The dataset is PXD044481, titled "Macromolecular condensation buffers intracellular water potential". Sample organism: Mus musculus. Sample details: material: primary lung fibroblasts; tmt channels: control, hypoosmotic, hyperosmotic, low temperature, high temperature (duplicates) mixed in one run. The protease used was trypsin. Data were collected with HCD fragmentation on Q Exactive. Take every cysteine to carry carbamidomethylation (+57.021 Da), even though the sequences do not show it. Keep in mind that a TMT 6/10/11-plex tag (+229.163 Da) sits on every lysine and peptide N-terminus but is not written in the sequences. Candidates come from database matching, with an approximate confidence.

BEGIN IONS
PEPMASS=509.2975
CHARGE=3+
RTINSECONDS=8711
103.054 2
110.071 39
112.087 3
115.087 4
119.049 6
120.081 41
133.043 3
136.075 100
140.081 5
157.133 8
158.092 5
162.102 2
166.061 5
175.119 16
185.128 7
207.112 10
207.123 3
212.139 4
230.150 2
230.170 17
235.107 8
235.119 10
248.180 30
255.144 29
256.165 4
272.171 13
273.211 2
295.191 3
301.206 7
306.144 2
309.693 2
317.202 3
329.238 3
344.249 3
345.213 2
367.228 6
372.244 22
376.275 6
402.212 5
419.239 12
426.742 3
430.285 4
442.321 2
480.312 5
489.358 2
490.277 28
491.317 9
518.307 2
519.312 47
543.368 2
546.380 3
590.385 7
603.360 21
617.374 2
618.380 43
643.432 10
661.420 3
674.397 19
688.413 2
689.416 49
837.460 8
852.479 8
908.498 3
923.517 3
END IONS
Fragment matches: 112.09 -> R-17 immonium | 120.08 -> F immonium | 136.08 -> Y immonium | 157.13 -> internal-AL-28 | 158.09 -> y1-17 | 175.12 -> y1 | 185.13 -> internal-AL | 207.11 -> internal-AY-28 | 230.17 -> tag ion | 235.11 -> internal-AY | 255.14 -> y2-17 | 256.17 -> internal-ALA | 272.17 -> y2 | 273.21 -> a1 | 301.21 -> b1 | 306.14 -> internal-AYA | 344.25 -> a2 | 372.24 -> b2 | 402.21 -> y3-17 | 419.24 -> y3 | 490.28 -> y4 | 491.32 -> a3 | 519.31 -> b3 | 590.39 -> a4 | 603.36 -> y5 | 618.38 -> b4 | 661.42 -> a5 | 674.40 -> y6 | 689.42 -> b5 | 837.46 -> y7 | 852.48 -> b6 | 908.50 -> y8 | 923.52 -> b7
Best match: AAFVAYALAFPR
Estimated confidence: 0.99
Mods: only the fixed ones
Precursor mass error: +3.3 ppm
Share of listed intensity explained: 76%
Cleavages seen: 11 of 11
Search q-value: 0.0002
From protein: Nicotinate phosphoribosyltransferase (Naprt, Q8CC86)
Position in protein: 270-281
Observed mass: 1524.871 Da